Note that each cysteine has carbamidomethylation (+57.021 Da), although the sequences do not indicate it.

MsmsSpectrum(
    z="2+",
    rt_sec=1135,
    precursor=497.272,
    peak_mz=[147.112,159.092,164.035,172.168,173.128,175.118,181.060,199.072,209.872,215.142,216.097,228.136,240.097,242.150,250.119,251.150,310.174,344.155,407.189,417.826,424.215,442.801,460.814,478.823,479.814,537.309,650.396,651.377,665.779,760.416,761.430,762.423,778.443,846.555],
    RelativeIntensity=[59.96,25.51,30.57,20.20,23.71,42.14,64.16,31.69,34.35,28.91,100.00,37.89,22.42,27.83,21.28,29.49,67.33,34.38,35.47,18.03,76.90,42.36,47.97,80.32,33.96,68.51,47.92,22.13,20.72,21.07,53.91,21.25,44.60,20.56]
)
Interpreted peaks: {"y1 +K": 147.112, "y2 +Y": 310.174, "y3 +N": 424.215, "y6 +QLL": 778.443, "b2 +SQ": 216.097, "b3 +Q": 344.155, "y3-NH3": 407.189, "b2-NH3": 199.072, "QL internal": 242.150}
ID: SQQLLNYK
Estimated confidence: near certain, 99%
PTMs: none | Monoisotopic mass: 992.5291 Da | Backbone bonds with an ion: 5 of 7 | From protein: Semenogelin-2 (SEMG2, Q02383) | Taxon: Homo sapiens | Termini: one end was not made by the enzyme | Order not shown by the fragments: S1-Q2

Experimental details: The sample under study is from Homo sapiens. Recorded for this sample: material: spermatozoa; clinical group: healthy normozoospermic fertile. The proteins were cleaved with trypsin. Spectra were acquired on Q Exactive HF.